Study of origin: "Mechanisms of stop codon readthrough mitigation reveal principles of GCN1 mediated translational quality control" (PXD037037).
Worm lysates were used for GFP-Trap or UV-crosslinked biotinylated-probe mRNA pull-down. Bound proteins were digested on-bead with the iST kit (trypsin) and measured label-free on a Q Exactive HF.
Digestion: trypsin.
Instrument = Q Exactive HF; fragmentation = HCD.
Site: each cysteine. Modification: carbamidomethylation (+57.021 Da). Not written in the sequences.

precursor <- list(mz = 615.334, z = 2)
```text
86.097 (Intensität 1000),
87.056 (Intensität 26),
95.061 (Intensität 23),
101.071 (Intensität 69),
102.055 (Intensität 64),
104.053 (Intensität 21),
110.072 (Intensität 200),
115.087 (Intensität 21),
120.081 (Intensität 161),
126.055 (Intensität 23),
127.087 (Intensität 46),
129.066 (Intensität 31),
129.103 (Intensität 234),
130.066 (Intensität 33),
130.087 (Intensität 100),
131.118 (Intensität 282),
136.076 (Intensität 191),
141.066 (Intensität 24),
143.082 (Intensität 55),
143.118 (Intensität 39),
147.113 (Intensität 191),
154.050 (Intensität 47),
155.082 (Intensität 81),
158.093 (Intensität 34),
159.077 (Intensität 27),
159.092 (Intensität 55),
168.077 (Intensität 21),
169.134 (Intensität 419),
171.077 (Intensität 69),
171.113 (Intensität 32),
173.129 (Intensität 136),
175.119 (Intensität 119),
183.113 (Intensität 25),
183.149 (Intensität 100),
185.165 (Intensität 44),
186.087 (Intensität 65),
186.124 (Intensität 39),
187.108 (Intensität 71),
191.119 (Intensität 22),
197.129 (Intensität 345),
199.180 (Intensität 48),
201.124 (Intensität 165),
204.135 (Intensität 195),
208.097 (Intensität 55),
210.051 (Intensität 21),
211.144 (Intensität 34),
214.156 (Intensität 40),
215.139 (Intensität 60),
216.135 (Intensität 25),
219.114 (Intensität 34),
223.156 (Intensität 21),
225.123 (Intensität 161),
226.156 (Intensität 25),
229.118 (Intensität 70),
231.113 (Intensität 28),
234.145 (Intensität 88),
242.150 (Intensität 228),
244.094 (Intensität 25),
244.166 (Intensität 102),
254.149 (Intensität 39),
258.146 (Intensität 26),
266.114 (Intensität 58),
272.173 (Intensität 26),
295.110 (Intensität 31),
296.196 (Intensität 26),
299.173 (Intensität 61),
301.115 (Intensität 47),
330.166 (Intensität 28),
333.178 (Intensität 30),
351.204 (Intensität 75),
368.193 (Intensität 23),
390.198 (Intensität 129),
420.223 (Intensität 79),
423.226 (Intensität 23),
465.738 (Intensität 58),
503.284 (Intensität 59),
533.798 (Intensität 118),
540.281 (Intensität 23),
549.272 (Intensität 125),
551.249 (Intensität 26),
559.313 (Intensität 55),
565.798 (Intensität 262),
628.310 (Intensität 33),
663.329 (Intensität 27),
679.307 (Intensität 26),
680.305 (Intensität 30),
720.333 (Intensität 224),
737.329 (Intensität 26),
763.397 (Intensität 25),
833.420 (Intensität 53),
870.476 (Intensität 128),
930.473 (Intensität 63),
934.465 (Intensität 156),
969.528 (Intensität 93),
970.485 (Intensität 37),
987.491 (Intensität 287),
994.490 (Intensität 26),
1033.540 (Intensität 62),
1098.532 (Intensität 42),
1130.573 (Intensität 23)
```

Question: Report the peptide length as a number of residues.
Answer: The peptide has 12 residues.

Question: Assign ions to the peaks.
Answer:
86.097  imm(L/I)
87.056  imm(N)
102.055  imm(E)
104.053  imm(M)
129.103  y1-H2O
130.087  y1-NH3
147.113  y1
169.134  a2
186.124  y2-H2O
187.108  y2-NH3
197.129  b2
204.135  y2
244.094  int(GEG)
254.149  int(PVG)
296.196  b3
333.178  y3
368.193  int(PVGN)
390.198  y4
503.284  y5
533.798  y11-CH4SO^2
565.798  y11^2
628.310  int(PVGNM(ox)L)
763.397  y7
934.465  y9
1033.540  y10
1130.573  y11

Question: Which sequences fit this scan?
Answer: {"VPVGNM(ox)LLGEGK": "99%"}
Looks chimeric with: IQGPIGNEWSK (2+, m/z 614.82): y2 234.145, b2 242.150, b3 299.173, y3 420.223, y6 720.333, y7 833.420, y8 930.473, y9 987.491